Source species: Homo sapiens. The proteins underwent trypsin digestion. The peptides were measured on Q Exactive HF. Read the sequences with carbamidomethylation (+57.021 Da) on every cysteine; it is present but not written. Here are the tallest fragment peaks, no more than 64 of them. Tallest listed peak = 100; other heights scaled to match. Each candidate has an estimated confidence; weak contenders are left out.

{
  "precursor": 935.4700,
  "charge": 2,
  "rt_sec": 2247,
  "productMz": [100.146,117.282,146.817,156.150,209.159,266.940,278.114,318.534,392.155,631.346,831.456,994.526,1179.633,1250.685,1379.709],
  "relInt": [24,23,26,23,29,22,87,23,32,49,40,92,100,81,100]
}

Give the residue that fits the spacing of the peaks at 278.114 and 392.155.
It works out to 114.041, which fits asparagine (N) (residue mass 114.043).

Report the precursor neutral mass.
Multiplying (m/z − 1.00728) by 2 gives a neutral mass of 1868.925 Da.

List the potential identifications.
YNNVEAGKYTVGLGQTR
Chance of being right: 90%

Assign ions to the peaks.
278.11: b(2), 392.16: b(3), 631.35: y(6), 831.46: y(8), 994.53: y(9), 1179.63: y(11), 1250.69: y(12), 1379.71: y(13)

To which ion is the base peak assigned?
The identity of the m/z 1179.633 peak is y(11): the last 11 residues (GKYTVGLGQTR), charge 1+.

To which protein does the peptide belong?
Hydroxymethylglutaryl-CoA synthase, mitochondrial (HMGCS2, P54868), residues 76 to 92.

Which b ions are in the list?
b2 and b3.